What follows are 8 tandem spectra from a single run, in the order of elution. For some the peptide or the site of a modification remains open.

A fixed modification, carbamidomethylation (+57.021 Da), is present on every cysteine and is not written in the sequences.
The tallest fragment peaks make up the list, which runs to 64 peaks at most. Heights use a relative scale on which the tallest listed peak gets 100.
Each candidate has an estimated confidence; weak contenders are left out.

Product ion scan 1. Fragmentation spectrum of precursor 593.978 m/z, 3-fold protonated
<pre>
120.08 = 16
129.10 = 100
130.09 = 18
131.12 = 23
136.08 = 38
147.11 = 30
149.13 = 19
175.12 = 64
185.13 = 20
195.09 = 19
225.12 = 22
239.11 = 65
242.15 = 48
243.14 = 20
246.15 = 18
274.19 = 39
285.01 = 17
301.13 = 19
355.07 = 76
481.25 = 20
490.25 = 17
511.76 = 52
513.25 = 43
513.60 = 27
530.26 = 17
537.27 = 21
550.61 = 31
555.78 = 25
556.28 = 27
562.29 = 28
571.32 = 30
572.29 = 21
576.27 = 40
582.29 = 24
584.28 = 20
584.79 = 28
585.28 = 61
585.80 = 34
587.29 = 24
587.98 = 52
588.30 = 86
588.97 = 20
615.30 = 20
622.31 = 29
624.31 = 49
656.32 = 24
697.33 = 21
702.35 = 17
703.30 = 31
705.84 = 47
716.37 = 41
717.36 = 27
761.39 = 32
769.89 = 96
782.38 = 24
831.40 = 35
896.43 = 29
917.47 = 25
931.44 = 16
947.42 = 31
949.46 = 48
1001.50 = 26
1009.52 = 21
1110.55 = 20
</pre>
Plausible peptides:
* LQKYHTINGHNAEVR (prob. 0.99)
Explained intensity: 37%; Backbone bonds with an ion: 11 of 14; Taxon: Homo sapiens; Neutral mass: 1778.912 Da
Assigned peaks: imm(Y) = 136.08 | y1+ = 175.12 | b2-NH3+ = 225.12 | b2+ = 242.15 | y2+ = 274.19 | y13+++ = 513.60 | y10++ = 555.78 | y14+++ = 556.28 | precursor-H2O+++ = 587.98 | y5+ = 588.30 | y11-H2O++ = 615.30 | y11++ = 624.31 | y12-NH3++ = 697.33 | y12++ = 705.84 | y13-NH3++ = 761.39 | y13++ = 769.89 | y7+ = 782.38 | y8+ = 896.43 | y9+ = 1009.52 | y10+ = 1110.55

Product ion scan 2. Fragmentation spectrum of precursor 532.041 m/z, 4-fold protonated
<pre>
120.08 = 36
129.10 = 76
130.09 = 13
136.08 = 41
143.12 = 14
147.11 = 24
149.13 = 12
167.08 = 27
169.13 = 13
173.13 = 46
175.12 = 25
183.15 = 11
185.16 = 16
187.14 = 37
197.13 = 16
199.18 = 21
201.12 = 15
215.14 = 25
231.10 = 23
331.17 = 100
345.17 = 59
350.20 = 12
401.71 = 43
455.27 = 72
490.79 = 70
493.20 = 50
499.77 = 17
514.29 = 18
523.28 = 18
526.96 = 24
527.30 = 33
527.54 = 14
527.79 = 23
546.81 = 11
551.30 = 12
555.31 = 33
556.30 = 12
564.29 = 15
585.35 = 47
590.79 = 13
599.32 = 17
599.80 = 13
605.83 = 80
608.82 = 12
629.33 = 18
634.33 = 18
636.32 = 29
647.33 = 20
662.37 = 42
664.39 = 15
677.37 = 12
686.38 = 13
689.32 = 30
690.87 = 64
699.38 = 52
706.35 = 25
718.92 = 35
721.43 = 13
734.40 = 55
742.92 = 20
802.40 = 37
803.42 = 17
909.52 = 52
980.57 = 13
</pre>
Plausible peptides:
* PEEHPVLLTEAPLNPKANR (prob. 0.99)
Explained intensity: 51%; Backbone bonds with an ion: 10 of 18; Neutral mass: 2124.135 Da
Assigned peaks: internal PV-CO = 169.13 | y1+ = 175.12 | internal LT-CO = 187.14 | internal PV = 197.13 | internal LT = 215.14 | internal TE = 231.10 | b6++ = 345.17 | y6++ = 350.20 | b7++ = 401.71 | y8++ = 455.27 | y9++ = 490.79 | b4+ = 493.20 | b9-H2O++ = 499.77 | precursor-H2O++++ = 527.54 | precursor-NH3++++ = 527.79 | y10++ = 555.31 | b10-H2O++ = 564.29 | y5+ = 585.35 | b11-H2O++ = 599.80 | y11++ = 605.83 | b11++ = 608.82 | y12++ = 662.37 | b6+ = 689.32 | y6+ = 699.38 | y13++ = 718.92 | b7+ = 802.40 | y8+ = 909.52 | y9+ = 980.57

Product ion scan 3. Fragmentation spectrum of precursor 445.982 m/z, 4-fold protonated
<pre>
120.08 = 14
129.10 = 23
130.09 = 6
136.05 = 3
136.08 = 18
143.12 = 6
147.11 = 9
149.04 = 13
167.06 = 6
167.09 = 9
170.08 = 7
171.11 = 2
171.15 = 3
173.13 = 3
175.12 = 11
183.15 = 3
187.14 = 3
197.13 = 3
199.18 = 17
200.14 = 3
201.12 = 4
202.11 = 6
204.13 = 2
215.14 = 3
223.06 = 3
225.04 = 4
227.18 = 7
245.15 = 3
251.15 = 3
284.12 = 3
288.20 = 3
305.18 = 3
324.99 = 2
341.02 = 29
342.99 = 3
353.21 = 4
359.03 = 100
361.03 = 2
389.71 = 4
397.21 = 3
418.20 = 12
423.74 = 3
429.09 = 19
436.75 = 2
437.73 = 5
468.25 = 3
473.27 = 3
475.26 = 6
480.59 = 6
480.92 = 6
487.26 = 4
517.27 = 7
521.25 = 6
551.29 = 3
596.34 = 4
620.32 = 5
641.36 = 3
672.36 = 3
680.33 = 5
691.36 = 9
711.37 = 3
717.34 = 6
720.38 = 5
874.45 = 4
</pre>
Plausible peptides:
* SVHKGFAFVQYVNER (prob. 0.90)
Explained intensity: 18%; Backbone bonds with an ion: 6 of 14; Taxon: Homo sapiens; Neutral mass: 1779.899 Da
Assigned peaks: imm(F) = 120.08 | imm(Y) = 136.08 | y1+ = 175.12 | y3+ = 418.20 | b8++ = 437.73 | b9++ = 487.26 | y4+ = 517.27 | b10++ = 551.29 | y5+ = 680.33 | y12-H2O++ = 720.38 | b8+ = 874.45

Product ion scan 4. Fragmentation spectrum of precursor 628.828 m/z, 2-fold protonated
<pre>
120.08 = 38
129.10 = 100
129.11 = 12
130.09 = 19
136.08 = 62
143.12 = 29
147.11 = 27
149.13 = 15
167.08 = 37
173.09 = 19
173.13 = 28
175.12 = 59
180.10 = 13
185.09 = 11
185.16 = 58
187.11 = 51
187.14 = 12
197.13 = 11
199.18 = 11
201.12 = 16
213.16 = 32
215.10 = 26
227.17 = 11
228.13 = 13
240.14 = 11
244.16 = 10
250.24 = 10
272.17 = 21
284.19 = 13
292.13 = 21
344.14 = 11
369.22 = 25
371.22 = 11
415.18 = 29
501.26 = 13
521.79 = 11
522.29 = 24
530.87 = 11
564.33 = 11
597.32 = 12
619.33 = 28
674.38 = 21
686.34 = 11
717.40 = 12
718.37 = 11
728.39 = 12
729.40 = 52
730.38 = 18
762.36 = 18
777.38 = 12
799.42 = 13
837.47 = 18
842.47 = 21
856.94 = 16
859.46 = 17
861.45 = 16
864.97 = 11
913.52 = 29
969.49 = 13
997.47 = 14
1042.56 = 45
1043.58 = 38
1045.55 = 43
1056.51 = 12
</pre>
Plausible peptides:
* DVEAIFSKYGK (prob. 0.99)
Explained intensity: 37%; Backbone bonds with an ion: 6 of 10; Neutral mass: 1255.641 Da
Assigned peaks: imm(F) = 120.08 | y1-H2O+ = 129.10 | y1-NH3+ = 130.09 | imm(Y) = 136.08 | y1+ = 147.11 | a2+ = 187.11 | b2+ = 215.10 | b3+ = 344.14 | b4+ = 415.18 | y9++ = 521.79 | y6+ = 729.40 | b7+ = 762.36 | y7+ = 842.47 | y8+ = 913.52 | y9+ = 1042.56

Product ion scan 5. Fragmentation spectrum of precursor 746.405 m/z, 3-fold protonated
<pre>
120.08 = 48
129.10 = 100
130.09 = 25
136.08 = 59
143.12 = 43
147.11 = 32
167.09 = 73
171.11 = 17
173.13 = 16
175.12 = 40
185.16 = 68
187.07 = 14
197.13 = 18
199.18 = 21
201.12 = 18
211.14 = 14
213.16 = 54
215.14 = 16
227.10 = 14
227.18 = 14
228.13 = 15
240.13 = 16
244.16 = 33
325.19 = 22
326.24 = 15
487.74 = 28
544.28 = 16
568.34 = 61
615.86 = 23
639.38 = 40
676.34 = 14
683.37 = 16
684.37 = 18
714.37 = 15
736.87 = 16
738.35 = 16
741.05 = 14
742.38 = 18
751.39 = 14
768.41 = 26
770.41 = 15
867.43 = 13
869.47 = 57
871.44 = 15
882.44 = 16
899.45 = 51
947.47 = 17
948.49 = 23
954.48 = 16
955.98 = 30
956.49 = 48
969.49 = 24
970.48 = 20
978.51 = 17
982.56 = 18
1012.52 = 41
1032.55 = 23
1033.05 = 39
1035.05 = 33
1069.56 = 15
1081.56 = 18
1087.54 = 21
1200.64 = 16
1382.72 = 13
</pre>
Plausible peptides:
* VIILGDSGVGKTSLMNQYVNK selected as M+1 (prob. 0.85)
Explained intensity: 32%; Backbone bonds with an ion: 5 of 20; Taxon: Homo sapiens; Neutral mass: 2236.193 Da (M+1 peak)
Assigned peaks: y1-H2O+ = 129.10 | y1-NH3+ = 130.09 | imm(Y) = 136.08 | y1+ = 147.11 | a2+ = 185.16 | b2+ = 213.16 | b3+ = 326.24 | y17++ = 899.45 | y18-NH3++ = 947.47 | y18++ = 955.98 | y18++ isotope = 956.49 | y19++ = 1012.52 | y12+ = 1382.72

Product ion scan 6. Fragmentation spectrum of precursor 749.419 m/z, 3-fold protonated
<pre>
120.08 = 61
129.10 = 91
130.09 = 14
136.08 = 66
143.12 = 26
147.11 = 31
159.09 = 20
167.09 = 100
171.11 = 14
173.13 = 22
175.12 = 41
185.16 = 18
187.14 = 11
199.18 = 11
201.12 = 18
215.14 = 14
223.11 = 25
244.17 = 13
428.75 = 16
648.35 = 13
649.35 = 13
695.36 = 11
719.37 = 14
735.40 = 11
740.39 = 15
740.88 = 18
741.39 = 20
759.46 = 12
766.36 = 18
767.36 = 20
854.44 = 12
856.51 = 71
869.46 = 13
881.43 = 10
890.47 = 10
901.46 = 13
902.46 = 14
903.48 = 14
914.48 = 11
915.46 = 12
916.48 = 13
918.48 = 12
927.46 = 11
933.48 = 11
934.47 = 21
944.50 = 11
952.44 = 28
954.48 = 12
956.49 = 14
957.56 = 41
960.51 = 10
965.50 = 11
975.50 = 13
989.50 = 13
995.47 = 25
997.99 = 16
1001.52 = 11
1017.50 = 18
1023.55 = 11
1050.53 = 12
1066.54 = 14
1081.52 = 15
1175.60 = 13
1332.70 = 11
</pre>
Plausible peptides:
* TVKSVGM(+15.99)IAGGTGITPMLQVIR selected as M+1 (prob. 0.90)
Explained intensity: 21%; Backbone bonds with an ion: 9 of 21; Taxon: Homo sapiens; Neutral mass: 2245.235 Da (M+1 peak)
Assigned peaks: a2+ = 173.13 | y1+ = 175.12 | b2+ = 201.12 | y7++ = 428.75 | b7+ = 719.37 | b16-NH3++ = 735.40 | y6+ = 759.46 | y7+ = 856.51 | b9+ = 903.48 | y8+ = 957.56 | b10+ = 960.51 | b13+ = 1175.60

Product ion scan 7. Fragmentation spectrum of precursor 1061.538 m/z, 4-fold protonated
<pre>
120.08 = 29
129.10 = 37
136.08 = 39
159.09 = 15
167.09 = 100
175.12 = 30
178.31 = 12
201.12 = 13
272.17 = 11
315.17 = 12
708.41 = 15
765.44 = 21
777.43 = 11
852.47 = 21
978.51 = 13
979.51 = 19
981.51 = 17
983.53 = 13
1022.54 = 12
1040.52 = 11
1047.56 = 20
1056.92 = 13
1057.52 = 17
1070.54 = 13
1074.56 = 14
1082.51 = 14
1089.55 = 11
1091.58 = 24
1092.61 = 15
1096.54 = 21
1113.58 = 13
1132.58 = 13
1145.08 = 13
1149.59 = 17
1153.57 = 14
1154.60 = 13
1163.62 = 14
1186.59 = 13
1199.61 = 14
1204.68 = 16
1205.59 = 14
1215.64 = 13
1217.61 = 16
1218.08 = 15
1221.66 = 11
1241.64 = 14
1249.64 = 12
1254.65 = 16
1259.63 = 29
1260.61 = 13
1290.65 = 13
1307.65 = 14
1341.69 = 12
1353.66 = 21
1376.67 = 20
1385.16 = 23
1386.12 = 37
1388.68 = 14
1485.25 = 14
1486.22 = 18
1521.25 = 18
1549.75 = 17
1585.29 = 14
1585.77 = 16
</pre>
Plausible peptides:
* KYSVWIGGSILASLSTFQQM(+15.99)WITKQEYDEAGPSIVHR selected as M+1 (prob. 0.55)
Neutral mass: 4242.123 Da (M+1 peak)
Assigned peaks: imm(F) = 120.08 | imm(Y) = 136.08 | imm(W) = 159.09 | y1+ = 175.12 | internal IGGS = 315.17 | y6+ = 708.41 | y7+ = 765.44 | b6+ = 777.43 | b9+ = 978.51 | b9+ isotope = 979.51 | b10-NH3+ = 1074.56 | b10+ = 1091.58 | b11+ = 1204.68 | b23++ = 1307.65

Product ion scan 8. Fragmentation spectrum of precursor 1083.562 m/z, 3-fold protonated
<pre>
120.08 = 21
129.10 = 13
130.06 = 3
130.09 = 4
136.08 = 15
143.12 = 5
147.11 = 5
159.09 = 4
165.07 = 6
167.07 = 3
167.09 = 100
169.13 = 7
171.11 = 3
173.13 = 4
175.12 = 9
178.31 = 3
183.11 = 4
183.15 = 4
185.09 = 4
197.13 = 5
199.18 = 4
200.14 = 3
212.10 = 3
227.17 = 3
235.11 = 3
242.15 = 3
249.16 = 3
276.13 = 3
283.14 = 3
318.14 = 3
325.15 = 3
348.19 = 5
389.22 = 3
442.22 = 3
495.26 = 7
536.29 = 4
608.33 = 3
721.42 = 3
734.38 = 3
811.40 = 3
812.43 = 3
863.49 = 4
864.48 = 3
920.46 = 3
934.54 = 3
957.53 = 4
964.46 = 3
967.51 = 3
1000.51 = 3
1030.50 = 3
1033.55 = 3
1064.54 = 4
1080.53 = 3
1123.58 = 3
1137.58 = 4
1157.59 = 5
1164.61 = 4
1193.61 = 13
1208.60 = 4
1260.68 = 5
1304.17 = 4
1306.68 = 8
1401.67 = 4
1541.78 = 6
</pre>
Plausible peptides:
* YGPVFSFTMVGKTFTYLLGSDAAALLFNSK selected as M+3 (prob. 0.90)
Explained intensity: 28%; Backbone bonds with an ion: 10 of 29; Taxon: Homo sapiens; Neutral mass: 3247.664 Da (M+3 peak)
Assigned peaks: imm(F) = 120.08 | y1-H2O+ = 129.10 | y1-NH3+ = 130.09 | imm(Y) = 136.08 | y1+ = 147.11 | b3+ = 318.14 | y3+ = 348.19 | y4+ = 495.26 | y6+ = 721.42 | y8+ = 863.49 | y9+ = 934.54 | y12+ = 1193.61 | y13+ = 1306.68 | y29++ = 1541.78

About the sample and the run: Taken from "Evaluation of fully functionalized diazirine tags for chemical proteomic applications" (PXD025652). In terms of species, the sample is from Homo sapiens. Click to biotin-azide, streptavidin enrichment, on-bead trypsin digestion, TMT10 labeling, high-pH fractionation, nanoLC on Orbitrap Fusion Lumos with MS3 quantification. The peptides result from digestion with trypsin. The peptide ions were fragmented by HCD; the mass spectrometer was Orbitrap Fusion Lumos.